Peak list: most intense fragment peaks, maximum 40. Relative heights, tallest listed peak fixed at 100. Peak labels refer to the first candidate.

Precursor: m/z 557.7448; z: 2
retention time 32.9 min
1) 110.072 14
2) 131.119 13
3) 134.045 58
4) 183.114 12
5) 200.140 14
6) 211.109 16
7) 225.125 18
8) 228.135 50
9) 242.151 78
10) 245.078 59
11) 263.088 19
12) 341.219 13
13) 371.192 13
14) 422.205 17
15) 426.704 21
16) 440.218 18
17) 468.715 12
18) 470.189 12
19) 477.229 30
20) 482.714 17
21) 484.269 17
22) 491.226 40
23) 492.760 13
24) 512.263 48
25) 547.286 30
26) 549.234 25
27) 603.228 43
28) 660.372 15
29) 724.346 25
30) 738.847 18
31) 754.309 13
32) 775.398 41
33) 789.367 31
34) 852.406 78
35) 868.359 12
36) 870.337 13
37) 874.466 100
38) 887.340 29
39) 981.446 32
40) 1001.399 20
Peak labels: 134.045 (y1 +D); 263.088 (y2 +E); 603.228 (y5 +PDQ); 1001.399 (y8 +NFH); 228.135 (b2 +LN); 512.263 (b4 +FH); 724.346 (b6 +PD); 852.406 (b7 +Q); 426.704 (b7^2); 981.446 (b8 +E); 491.226 (b8^2); 245.078 (y2-H2O); 870.337 (y7-NH3); 211.109 (b2-NH3); 482.714 (b8-NH3^2); 200.140 (a2); 484.269 (a4); 549.234 (parent-NH3^2); 470.189 (int. PDQE); 110.072 (H immonium)
Rank 1: LNFHPDQED
P(correct): 0.99
Modifications: none | Formula: C48H67N13O18 | Precursor mass error: +2.1 ppm | Backbone bonds with an ion: 6 of 8 | Source protein: FAST kinase domain-containing protein 4 (TBRG4, Q969Z0) | Protein positions: 379-387 | Protein's organism: Homo sapiens

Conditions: The sample derives from Homo sapiens. Fragmented by HCD.